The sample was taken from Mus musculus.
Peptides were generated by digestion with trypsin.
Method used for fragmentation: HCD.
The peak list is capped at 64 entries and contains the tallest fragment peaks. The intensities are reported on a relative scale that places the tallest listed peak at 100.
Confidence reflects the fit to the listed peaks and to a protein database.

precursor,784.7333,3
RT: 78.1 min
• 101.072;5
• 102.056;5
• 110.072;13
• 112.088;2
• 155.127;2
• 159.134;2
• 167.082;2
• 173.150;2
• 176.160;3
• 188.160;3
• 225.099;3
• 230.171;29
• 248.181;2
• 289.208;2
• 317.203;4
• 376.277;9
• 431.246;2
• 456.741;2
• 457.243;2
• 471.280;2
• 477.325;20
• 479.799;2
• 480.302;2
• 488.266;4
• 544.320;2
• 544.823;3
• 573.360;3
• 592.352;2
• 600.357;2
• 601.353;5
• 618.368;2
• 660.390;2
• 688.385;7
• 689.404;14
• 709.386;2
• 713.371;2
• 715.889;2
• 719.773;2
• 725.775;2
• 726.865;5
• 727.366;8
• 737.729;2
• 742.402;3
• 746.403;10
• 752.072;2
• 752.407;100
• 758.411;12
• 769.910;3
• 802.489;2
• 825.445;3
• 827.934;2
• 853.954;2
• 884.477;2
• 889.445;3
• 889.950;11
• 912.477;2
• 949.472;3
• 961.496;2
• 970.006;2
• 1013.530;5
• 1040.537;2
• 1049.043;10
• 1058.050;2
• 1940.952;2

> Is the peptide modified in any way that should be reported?
Yes, it carries a TMT 6/10/11-plex tag on the N-terminus, phosphorylation on S9 and a TMT 6/10/11-plex tag on K16.

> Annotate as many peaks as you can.
376.277 [y1], 477.325 [y2], 592.352 [y3], 689.404 [y4], 802.489 [y5], 479.799 [y6(2+)], 544.320 [y7(2+)], 317.203 [b1], 431.246 [b2], 488.266 [b3], 601.353 [b4], 688.385 [b5], 825.445 [b6], 912.477 [b7], 456.741 [b7(2+)], 726.865 [b11-H3PO4(2+)], 889.445 [b14-H3PO4(2+)], 289.208 [a1], 573.360 [a4], 660.390 [a5], 884.477 [a7], 752.072 [prec-H3PO4(3+)], 102.056 [imm E], 110.072 [imm H], 112.088 [imm R-NH3], 230.171 [whole tag], 480.302 [y6(2+) 13C], 544.823 [y7(2+) 13C], 727.366 [b11-H3PO4(2+) 13C]

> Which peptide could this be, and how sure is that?
#1 (+229.16)-SNGLSHSWS(+79.97)ERIPDTK(+229.16) [98%]